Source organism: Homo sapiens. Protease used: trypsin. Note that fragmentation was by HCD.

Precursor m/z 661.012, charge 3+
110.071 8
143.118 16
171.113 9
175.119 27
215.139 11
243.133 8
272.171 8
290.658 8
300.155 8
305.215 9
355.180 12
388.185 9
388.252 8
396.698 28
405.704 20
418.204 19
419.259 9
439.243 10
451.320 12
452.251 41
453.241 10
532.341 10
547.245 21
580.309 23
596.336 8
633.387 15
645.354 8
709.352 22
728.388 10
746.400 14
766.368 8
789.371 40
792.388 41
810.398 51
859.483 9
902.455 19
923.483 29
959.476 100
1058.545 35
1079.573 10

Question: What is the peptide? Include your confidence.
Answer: (tmtpro)-M(ox)QETLVGLELENER
Probability: 99%
Other possibilities: none

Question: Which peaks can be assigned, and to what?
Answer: 143.118 internal GL-CO, 171.113 internal GL, 175.119 y1, 215.139 internal TL, 243.133 internal LE, 300.155 internal GLE, 305.215 cleaved tag, 418.204 y3, 452.251 b1, 547.245 y4, 580.309 b2, 645.354 b3-CH4SO, 709.352 b3, 746.400 b4-CH4SO, 789.371 y6, 792.388 b4-H2O, 810.398 b4, 859.483 b5-CH4SO, 902.455 y7, 923.483 b5, 959.476 y8, 1058.545 y9, 1079.573 b7

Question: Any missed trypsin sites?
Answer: Missed sites: 0.

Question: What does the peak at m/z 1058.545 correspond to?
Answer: m/z 1058.545 is due to y9, that is, the last 9 residues (VGLELENER), charge 1+.

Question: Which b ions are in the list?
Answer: b1, b2, b3, b4, b5 and b7.